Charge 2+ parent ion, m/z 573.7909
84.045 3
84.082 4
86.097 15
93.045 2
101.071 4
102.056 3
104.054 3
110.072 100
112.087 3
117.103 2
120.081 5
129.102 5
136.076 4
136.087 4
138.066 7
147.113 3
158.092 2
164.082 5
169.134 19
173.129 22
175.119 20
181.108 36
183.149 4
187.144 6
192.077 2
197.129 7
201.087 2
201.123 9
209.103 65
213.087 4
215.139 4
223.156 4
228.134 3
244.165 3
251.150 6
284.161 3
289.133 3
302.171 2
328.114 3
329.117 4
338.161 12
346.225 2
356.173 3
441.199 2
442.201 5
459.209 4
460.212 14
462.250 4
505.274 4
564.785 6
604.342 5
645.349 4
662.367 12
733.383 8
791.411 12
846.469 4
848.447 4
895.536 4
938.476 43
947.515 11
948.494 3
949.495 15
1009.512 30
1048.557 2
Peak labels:
- y1 +R, 175.119
- y4 +GVM, 462.250
- y6 +SL, 662.367
- y7 +E, 791.411
- y8 +F, 938.476
- y9 +A, 1009.512
- b2 +HA, 209.103
- b3 +F, 356.173
- y1-17, 158.092
- y2-17, 289.133
- b3-18, 338.161
- a2, 181.108
- prec-18^2+, 564.785
- imm(E-18), 84.045
- imm(L/I), 86.097
- imm(E), 102.056
- imm(M), 104.054
- imm(H), 110.072
- imm(R-17), 112.087
- imm(F), 120.081
Best match: HAFESLGVMR
Estimated confidence: 99%
Elemental formula: C50H79N15O14S | Theoretical neutral mass: 1145.5652 Da | Mass error: +1.8 ppm | Share of listed intensity explained: 61% | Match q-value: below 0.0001 | Observed mass: 1145.567 Da | Residues the ladder does not order: S5-L6, G7-M9
Likely also present: TVTLEVSSGVR, charge 2, m/z 574.32; its peaks: b2 201.123, b3 302.171, y5 505.274, y6 604.342, y7 733.383, y8 846.469, y9 947.515

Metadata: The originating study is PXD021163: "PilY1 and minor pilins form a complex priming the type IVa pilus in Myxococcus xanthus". Organism: Myxococcus xanthus DK 1622. Sample conditions: strain: DK1622 derivative. Digestion enzyme: trypsin. Acquisition instrument: Q Exactive.